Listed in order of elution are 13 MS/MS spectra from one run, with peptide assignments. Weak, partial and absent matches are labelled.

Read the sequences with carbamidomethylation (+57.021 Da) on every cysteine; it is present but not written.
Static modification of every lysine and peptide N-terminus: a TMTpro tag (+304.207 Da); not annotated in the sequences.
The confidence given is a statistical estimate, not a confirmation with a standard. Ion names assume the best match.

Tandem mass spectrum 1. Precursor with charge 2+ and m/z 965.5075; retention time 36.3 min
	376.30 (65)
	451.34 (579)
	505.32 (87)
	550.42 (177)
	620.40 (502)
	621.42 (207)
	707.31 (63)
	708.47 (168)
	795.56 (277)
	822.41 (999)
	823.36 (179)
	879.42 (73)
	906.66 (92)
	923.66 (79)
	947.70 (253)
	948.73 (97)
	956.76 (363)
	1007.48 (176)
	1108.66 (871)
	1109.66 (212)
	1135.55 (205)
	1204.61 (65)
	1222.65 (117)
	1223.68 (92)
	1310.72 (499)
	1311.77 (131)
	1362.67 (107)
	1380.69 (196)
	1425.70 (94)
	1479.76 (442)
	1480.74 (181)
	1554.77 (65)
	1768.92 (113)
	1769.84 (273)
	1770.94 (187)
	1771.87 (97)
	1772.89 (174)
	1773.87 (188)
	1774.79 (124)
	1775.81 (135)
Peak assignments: 451.34: y1, 550.42: y2, 621.42: y3, 708.47: y4, 795.56: y5, 923.66: y6, 1108.66: y8, 1223.68: y9, 1310.72: y10, 1425.70: y11, 1554.77: y12, 376.30: b1, 505.32: b2, 620.40: b3, 707.31: b4, 822.41: b5, 879.42: b6, 1007.48: b7, 1135.55: b8, 1222.65: b9, 1380.69: b11, 1479.76: b12, 1204.61: b9-H2O, 1362.67: b11-H2O, 956.76: precursor-H2O 2+, 823.36: b5 isotope, 1109.66: y8 isotope, 1311.77: y10 isotope, 1480.74: b12 isotope
Peptide: AEN(deam)SDGQQSSAVK 99%
Mass error: +3.5 ppm | Protein match: MICOS complex subunit Mic25 (Chchd6, D4A7N1)

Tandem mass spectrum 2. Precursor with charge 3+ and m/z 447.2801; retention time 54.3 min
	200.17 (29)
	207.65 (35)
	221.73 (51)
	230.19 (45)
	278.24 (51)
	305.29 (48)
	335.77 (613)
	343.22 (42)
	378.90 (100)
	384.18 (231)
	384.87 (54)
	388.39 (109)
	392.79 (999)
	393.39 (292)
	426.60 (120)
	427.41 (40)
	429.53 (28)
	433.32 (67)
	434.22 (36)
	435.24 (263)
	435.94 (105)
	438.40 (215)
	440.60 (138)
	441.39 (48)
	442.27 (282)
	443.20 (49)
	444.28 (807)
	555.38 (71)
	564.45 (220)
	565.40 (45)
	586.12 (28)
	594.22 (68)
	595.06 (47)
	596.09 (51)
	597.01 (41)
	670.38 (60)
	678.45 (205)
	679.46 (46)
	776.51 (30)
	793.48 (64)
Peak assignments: 388.39: y3, 335.77: y6 2+, 392.79: y7 2+, 442.27: b1, 221.73: b1 2+, 555.38: b2, 278.24: b2 2+, 426.60: b5 2+, 384.18: y7-H2O 2+ or y7-NH3 2+, 443.20: b1 isotope
Peptide: HLLSPVGRR isolated at M+1 30%; or another sequence or form 70%

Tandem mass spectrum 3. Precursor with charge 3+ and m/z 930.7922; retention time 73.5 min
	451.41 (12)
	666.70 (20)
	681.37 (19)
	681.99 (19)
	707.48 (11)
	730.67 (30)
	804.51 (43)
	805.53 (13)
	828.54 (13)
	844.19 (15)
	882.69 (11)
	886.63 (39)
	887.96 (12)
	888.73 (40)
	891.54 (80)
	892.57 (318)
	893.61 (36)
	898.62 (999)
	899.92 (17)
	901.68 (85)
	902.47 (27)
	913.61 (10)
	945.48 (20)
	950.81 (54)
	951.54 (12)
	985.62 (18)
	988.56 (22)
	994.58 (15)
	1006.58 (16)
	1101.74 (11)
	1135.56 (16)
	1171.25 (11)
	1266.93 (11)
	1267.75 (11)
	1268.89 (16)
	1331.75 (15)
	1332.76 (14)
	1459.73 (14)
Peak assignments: 804.51: y5, 891.54: y6, 892.57: b13 2+, 950.81: b14 2+, 901.68: b14-H3PO4 2+ or y15-NH3 2+, 898.62: precursor-H3PO4 3+, 805.53: y5 isotope
Peptide: WAS(ph)SREETGAPVEDSPGQAK 40%; or WASS(ph)REETGAPVEDSPGQAK 40%; or another sequence or form 20%

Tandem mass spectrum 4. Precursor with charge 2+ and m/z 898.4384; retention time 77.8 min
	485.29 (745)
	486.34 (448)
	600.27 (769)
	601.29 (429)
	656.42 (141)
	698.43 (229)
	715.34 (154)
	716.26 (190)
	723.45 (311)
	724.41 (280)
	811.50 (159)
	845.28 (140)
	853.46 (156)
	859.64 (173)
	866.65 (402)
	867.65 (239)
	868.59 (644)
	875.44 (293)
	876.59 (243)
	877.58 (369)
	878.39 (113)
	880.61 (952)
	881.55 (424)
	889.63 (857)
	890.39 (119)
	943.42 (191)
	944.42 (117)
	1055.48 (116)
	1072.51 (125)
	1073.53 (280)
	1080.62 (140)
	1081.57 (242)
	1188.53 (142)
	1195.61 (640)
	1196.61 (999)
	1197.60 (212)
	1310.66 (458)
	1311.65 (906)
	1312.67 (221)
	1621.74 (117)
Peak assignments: 485.29: y3, 600.27: y4, 715.34: y5, 943.42: y7, 1072.51: y8, 723.45: b3, 1080.62: b6, 1195.61: b7, 1310.66: b8, 1055.48: y8-NH3, 944.42: y7 isotope
Peptide: FRDEVEDDYFR isolated at M+1 99%

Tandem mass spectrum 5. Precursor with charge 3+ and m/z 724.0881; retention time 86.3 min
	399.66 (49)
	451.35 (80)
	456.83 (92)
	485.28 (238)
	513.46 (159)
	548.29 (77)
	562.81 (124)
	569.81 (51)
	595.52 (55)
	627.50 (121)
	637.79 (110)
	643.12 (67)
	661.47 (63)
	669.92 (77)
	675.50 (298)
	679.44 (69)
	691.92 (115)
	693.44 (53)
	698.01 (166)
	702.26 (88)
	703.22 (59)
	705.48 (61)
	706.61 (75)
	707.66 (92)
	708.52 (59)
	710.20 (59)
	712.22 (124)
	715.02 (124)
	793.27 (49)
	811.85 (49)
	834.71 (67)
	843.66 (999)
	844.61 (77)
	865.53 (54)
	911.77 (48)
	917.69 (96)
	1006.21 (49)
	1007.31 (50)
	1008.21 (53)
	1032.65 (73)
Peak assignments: 485.28: y4, 917.69: y5, 1032.65: y6, 548.29: b2, 661.47: b3, 456.83: b5 2+, 513.46: b6 2+, 569.81: b7 2+, 627.50: b8 2+, 843.66: b9 2+, 562.81: b9 3+, 637.79: b11 3+, 675.50: b12 3+
Peptide: NELHNLLDKPQLQ 99%
Mass error: +1.0 ppm

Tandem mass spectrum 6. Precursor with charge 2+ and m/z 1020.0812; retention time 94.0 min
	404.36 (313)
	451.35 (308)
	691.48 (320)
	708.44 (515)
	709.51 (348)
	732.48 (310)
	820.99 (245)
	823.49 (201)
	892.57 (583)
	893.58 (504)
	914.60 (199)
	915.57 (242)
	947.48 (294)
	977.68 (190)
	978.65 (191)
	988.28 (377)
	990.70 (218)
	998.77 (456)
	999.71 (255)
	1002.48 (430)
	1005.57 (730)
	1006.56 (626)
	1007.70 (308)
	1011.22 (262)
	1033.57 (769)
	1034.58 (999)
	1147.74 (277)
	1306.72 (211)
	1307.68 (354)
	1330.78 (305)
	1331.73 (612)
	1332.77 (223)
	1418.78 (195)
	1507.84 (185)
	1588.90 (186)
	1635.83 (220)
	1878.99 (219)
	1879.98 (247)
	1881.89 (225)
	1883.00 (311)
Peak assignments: 451.35: y1, 708.44: y3, 823.49: y4, 1033.57: y6, 1306.72: y8, 404.36: b1, 732.48: b4, 892.57: b5, 1005.57: b6, 1330.78: b9, 977.68: a6
Peptide: VQSLCLPLDQEK isolated at M+1 95%; or VQSLCLPLDQ(deam)EK 5%
Protein match: Plasmalemma vesicle-associated protein (Plvap, Q9WV78)

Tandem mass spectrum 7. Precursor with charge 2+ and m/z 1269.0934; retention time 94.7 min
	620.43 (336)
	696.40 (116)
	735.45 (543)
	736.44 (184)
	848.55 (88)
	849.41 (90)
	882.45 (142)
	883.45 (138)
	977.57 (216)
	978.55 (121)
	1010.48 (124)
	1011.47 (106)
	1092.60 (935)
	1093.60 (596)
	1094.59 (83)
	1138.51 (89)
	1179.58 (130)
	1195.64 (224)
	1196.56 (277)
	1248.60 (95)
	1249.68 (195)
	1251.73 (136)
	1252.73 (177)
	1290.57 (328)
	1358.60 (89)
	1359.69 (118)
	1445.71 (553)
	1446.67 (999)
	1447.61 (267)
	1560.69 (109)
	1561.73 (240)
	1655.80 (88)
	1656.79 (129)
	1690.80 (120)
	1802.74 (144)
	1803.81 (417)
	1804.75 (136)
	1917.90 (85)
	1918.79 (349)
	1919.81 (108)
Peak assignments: 696.40: y5, 882.45: y6, 1010.48: y7, 1138.51: y8, 1195.64: y9, 1358.60: y10, 1445.71: y11, 1560.69: y12, 1802.74: y14, 1917.90: y15, 620.43: b3, 735.45: b4, 848.55: b5, 977.57: b6, 1092.60: b7, 1179.58: b8, 1655.80: b12, 736.44: b4 isotope, 978.55: b6 isotope, 1093.60: b7 isotope
Peptide: TVN(deam)DLEDSYGQQWTYEQR 95%
Mass error: +1.7 ppm | Protein match: Sodium/potassium-transporting ATPase subunit alpha-3 (Atp1a3, P06687)

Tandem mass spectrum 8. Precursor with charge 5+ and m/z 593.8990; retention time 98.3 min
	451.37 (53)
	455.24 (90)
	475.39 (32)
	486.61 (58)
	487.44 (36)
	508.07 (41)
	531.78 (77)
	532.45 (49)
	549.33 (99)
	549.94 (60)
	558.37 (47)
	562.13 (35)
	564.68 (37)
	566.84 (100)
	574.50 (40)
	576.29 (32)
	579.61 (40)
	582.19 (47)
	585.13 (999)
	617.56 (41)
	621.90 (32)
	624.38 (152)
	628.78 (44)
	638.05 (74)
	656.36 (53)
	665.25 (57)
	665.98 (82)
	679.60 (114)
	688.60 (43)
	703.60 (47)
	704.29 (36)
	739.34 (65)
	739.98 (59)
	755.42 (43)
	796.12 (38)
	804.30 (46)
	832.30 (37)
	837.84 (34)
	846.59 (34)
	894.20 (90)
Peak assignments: 455.24: y4, 739.34: y13 2+, 894.20: b21 3+, 679.60: b9-H2O 2+
Peptide: FLSHCLLVTLACHHPGDFTPAMH 65%; or another sequence or form 35%

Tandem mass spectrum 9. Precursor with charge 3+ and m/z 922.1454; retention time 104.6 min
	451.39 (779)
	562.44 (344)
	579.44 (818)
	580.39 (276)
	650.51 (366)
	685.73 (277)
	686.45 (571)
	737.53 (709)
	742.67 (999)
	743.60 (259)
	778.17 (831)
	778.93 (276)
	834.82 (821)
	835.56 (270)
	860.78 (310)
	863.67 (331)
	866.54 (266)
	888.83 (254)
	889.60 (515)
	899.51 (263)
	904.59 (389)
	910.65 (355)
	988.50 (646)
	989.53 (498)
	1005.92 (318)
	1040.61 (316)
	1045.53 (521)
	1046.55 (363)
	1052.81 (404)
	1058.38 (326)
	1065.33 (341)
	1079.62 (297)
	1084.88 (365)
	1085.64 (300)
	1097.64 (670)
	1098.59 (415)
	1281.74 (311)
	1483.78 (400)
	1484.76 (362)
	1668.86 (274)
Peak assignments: 451.39: y1, 579.44: y2, 650.51: y3, 737.53: y4, 866.54: y5, 1040.61: y7, 1097.64: y8, 1281.74: y10, 860.78: y14 2+, 888.83: y15 2+, 988.50: b6, 1045.53: b7, 685.73: b10 2+, 1483.78: b11, 742.67: b11 2+, 778.17: b12 2+, 834.82: b13 2+, 1058.38: b18 2+, 562.44: y2-NH3, 1079.62: y8-H2O, 899.51: b5-H2O, 580.39: y2 isotope, 989.53: b6 isotope, 1046.55: b7 isotope, 1098.59: y8 isotope, 1484.76: b11 isotope
Peptide: SFCSMAGPN(deam)LIAIGSSESAQK 90%
Mass error: +2.7 ppm | Protein match: N(G),N(G)-dimethylarginine dimethylaminohydrolase 1 (Ddah1, O08557)

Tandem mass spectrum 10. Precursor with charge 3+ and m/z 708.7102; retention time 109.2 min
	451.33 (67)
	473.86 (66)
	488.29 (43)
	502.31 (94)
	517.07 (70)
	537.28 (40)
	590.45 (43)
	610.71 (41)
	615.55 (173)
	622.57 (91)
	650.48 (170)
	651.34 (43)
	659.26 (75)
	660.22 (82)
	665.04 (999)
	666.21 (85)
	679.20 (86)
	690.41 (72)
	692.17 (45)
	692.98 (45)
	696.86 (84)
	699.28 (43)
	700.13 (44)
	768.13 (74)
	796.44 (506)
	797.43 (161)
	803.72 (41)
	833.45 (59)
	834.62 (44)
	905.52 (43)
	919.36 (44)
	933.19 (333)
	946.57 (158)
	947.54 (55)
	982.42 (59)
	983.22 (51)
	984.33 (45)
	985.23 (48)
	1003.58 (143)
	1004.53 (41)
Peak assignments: 699.28: y7, 796.44: y8, 590.45: b3, 833.45: b5, 946.57: b6, 1003.58: b7, 502.31: b7 2+, 615.55: b9 2+, 665.04: b10 2+, 933.19: b15 2+, 797.43: y8 isotope, 947.54: b6 isotope, 1004.53: b7 isotope
Peptide: AVDQDLGPEVPPENVLGA 90%
Mass error: +0.8 ppm | Protein match: ProSAAS (Pcsk1n, Q9QXU9)

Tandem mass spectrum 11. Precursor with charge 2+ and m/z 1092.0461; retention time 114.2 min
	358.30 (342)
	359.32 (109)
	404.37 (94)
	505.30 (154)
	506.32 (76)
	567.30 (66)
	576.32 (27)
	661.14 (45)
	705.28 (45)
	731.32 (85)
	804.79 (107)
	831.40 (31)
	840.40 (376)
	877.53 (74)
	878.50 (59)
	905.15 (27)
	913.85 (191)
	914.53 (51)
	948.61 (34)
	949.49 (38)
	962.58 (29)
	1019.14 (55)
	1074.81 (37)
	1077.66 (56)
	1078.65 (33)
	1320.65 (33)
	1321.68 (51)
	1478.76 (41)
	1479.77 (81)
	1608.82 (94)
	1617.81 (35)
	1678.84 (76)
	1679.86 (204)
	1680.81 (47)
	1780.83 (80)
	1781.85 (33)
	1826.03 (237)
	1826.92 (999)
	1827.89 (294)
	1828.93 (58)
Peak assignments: 358.30: y3, 505.30: y4, 576.32: y5, 705.28: y6, 404.37: b1, 567.30: b2, 877.53: b5, 948.61: b6, 1077.66: b7, 1320.65: b9, 1478.76: b11, 1678.84: b13, 1826.03: b14, 359.32: y3 isotope, 1078.65: b7 isotope
Peptide: VYPNVAENESAEAFPLE 99%
Mass error: +1.0 ppm | Protein match: Pro-opiomelanocortin (Pomc, P01194)

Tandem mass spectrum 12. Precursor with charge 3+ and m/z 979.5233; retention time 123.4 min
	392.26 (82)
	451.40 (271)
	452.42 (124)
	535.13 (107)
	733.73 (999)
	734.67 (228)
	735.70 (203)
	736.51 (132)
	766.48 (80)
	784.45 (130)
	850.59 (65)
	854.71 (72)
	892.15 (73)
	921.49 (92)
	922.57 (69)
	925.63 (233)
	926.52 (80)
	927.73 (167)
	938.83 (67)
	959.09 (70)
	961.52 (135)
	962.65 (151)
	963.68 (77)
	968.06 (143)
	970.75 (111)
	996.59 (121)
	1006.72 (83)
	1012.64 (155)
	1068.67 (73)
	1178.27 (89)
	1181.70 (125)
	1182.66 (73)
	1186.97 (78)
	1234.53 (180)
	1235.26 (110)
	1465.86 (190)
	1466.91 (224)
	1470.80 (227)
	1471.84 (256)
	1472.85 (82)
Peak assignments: 451.40: y1, 766.48: y4, 996.59: y6, 1470.80: y10, 392.26: b1, 850.59: b5, 921.49: b6, 1068.67: b7, 1181.70: b8, 1465.86: b11, 733.73: b11 2+, 970.75: b15 2+, 1186.97: b19 2+, 925.63: y14-H2O 2+, 854.71: b13-H2O 2+, 961.52: b15-H2O 2+, 922.57: b6 isotope, 1182.66: b8 isotope, 1471.84: y10 isotope
Peptide: SPPYTAFLGNLPYDVTEDSIK isolated at M+1 50%; or SPPYTAFLGN(deam)LPYDVTEDSIK 25%; or another sequence or form 25%

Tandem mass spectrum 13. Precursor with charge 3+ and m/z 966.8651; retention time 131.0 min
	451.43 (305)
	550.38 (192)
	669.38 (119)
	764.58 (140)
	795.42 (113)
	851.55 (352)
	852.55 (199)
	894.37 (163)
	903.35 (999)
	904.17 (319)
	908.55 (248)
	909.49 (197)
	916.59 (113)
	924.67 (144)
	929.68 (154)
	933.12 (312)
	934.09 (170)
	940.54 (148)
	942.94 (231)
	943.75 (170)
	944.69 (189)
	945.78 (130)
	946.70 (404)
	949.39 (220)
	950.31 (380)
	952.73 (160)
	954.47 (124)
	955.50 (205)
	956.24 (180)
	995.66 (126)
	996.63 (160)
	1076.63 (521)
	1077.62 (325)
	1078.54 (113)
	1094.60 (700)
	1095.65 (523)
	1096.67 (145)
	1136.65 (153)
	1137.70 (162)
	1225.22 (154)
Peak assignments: 451.43: y1, 550.38: y2, 764.58: y4, 851.55: y5, 1136.65: y8, 903.35: y14 2+, 952.73: y15 2+, 795.42: b4, 908.55: b5, 995.66: b6, 1094.60: b7, 1076.63: b7-H2O, 852.55: y5 isotope, 1077.62: b7-H2O isotope, 1095.65: b7 isotope
Peptide: EDVFLSVPCILGQN(deam)GISDVVK 90%
Mass error: +1.0 ppm

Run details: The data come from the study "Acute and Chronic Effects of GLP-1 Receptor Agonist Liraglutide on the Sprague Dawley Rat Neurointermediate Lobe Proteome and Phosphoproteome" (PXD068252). Sample species: Rattus norvegicus. The sample: material: neurointermediate lobe of pituitary; strain: Sprague Dawley; fraction: 10. enzyme=trypsin. MS/MS on Orbitrap Fusion Lumos, fragmentation by CID. Fragment m/z values are accurate only to about 0.5.